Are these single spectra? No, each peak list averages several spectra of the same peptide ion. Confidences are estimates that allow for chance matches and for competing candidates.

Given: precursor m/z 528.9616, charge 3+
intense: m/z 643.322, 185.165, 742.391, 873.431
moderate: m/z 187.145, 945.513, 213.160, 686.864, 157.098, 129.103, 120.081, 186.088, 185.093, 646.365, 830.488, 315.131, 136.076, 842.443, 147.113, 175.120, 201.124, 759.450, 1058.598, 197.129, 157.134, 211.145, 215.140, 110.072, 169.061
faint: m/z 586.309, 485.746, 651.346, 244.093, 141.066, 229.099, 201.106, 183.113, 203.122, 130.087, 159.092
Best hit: VLANELDALNQTRK - 0.99
Modifications: none
Peaks accounted for: y1-H2O = 129.10, y1-NH3 = 130.09, y1 = 147.11, a2 = 185.17, b2 = 213.16, internal-ANE = 315.13, y5 = 646.37, y11++ = 651.35, y12++ = 686.86, y6 = 759.45, y7 = 830.49, y8 = 945.51, y9 = 1058.60

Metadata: Origin (species): Escherichia coli. MS/MS fragmentation: HCD.